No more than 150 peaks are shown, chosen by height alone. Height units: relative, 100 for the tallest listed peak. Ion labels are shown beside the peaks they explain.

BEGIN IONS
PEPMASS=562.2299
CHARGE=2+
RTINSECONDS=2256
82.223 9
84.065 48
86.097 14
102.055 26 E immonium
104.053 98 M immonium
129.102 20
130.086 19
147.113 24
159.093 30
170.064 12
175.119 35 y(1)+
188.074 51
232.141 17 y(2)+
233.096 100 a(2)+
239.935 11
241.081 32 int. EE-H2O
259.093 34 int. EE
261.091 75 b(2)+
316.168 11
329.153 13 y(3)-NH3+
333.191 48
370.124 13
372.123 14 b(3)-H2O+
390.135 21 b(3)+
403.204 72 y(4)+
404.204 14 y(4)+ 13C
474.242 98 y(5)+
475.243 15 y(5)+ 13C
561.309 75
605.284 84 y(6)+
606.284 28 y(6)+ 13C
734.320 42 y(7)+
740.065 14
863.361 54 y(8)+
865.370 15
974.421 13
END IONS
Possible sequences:
  MEEEMAGNGR - 99%
Modifications: none; Elemental formula: C42H70N14O18S2; Theoretical neutral mass: 1122.4434 Da; Precursor error: +1.6 ppm; Cleavages seen: 7 of 9; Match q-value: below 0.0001; Species: Streptococcus pneumoniae; Measured neutral mass: 1122.445 Da

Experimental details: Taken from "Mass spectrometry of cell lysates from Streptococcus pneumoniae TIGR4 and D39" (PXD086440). The study covers Streptococcus pneumoniae TIGR4 and Streptococcus pneumoniae D39. Peptides were produced with trypsin as the protease. The spectra were recorded on Q Exactive HF.